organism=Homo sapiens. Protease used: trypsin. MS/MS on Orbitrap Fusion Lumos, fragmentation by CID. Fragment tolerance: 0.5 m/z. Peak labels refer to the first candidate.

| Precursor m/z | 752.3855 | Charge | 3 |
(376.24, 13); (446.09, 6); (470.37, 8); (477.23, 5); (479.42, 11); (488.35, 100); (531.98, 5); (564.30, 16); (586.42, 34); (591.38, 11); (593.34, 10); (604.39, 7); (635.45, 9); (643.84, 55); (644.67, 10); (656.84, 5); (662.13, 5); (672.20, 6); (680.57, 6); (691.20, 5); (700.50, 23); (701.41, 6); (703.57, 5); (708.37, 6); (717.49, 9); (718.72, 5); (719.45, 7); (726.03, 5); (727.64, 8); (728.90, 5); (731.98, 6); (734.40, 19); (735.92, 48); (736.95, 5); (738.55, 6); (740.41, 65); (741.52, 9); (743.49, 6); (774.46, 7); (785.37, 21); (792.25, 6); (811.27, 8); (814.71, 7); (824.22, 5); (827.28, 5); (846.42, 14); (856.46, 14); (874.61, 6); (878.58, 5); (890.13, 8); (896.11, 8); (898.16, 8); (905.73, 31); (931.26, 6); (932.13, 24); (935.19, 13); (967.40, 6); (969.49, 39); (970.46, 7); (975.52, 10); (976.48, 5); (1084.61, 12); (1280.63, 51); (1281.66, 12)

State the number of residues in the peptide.
20 amino acid residues.

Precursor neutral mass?
A neutral mass of 2254.135 Da follows from (m/z − 1.00728) × 3.

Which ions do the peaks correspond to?
376.24 y1 +K[TMT6plex] | 564.30 y3 +ST | 635.45 y4 +A | 878.58 y6 +QD | 975.52 y7 +P | 488.35 y7²⁺ | 586.42 y9²⁺ +PV | 643.84 y10²⁺ +D | 700.50 y11²⁺ +L | 735.92 y12²⁺ +A | 905.73 y15²⁺ +PEL | 446.09 b5 | 672.20 b7 +PE | 785.37 b8 +L | 856.46 b9 +A | 969.49 b10 +L | 1084.61 b11 +D | 591.38 b12²⁺ +P | 1280.63 b13 +V | 846.42 b17²⁺ | 890.13 b18²⁺ +S | 970.46 b10 13C | 976.48 y7 13C | 1281.66 b13 13C

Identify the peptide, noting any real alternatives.
MGGEAPELALDPVPQDASTK[TMT6plex] [0.99]